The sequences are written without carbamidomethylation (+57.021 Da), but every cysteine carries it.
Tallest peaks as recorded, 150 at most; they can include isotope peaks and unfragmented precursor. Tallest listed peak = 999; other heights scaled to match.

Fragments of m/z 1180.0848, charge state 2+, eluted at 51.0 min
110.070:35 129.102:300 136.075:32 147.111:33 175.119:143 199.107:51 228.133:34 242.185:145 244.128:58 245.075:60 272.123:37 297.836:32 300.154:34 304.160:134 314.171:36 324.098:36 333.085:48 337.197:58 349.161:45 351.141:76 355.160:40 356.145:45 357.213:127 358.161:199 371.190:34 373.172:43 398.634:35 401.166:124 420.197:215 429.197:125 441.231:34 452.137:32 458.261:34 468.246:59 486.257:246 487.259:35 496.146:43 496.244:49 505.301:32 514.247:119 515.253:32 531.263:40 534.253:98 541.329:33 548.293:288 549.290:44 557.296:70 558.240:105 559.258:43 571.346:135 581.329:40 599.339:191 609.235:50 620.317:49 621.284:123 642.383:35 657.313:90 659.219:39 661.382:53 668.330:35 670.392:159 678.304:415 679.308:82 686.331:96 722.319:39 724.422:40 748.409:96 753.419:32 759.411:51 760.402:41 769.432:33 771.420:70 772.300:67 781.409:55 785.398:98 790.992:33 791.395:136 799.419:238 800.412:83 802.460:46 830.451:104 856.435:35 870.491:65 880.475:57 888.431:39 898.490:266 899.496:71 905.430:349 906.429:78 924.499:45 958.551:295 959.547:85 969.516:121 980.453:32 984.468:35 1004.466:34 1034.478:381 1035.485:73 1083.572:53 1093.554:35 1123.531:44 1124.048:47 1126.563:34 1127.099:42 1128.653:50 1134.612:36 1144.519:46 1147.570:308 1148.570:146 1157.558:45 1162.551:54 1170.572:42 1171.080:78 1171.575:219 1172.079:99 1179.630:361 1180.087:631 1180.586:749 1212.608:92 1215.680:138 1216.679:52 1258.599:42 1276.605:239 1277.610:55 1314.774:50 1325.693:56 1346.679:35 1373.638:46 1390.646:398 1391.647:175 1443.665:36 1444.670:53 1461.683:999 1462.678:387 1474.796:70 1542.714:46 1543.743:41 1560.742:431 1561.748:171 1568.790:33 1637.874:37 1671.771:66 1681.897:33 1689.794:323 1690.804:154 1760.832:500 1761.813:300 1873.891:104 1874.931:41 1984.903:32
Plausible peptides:
* LKDEIAEVANEIENLGSTEER (very high)
Modifications: none
Molecular formula: C98H163N27O40
Error: -0.0 ppm
Share of listed intensity explained: 67%
Measured neutral mass: 2358.155 Da
Order taken from the database: T18-E19
Annotation: 175.119 y1, 228.133 int. NL, 242.185 b2, 244.128 int. KD, 245.075 int. DE, 300.154 int. AEV, 304.160 y2, 314.171 int. EIA, 355.160 int. KDE-H2O, 357.213 b3, 358.161 int. DEI, 371.190 int. AEVA, 373.172 int. KDE, 429.197 int. DEIA, 458.261 a4, 468.246 b4-H2O, 486.257 b4, 487.259 b4 13C, 534.253 y4, 571.346 a5, 581.329 b5-H2O, 599.339 b5, 621.284 y5, 678.304 y6, 679.308 y6 13C, 771.420 a7, 781.409 b7-H2O, 791.395 y7, 799.419 b7, 870.491 a8, 880.475 b8-H2O, 898.490 b8, 899.496 b8 13C, 905.430 y8, 906.429 y8 13C, 969.516 b9, 1034.478 y9, 1035.485 y9 13C, 1083.572 b10, 1123.531 y20(2+), 1147.570 y10, 1148.570 y10 13C, 1171.080 p-H2O(2+), 1171.575 p-NH3(2+), 1172.079 p-NH3(2+) 13C, 1180.087 p(2+), 1180.586 p(2+) 13C, 1212.608 b11, 1258.599 y11-H2O, 1276.605 y11, 1277.610 y11 13C, 1325.693 b12, 1373.638 y12-NH3, 1390.646 y12, 1391.647 y12 13C, 1443.665 y13-H2O, 1444.670 y13-NH3, 1461.683 y13, 1462.678 y13 13C, 1542.714 y14-H2O, 1543.743 y14-NH3, 1560.742 y14, 1561.748 y14 13C, 1568.790 b14, 1671.771 y15-H2O, 1689.794 y15, 1690.804 y15 13C, 1760.832 y16, 1873.891 y17

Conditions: The sample: run type: standard. Fragmentation was carried out by HCD. These are synthetic peptides, not a digest.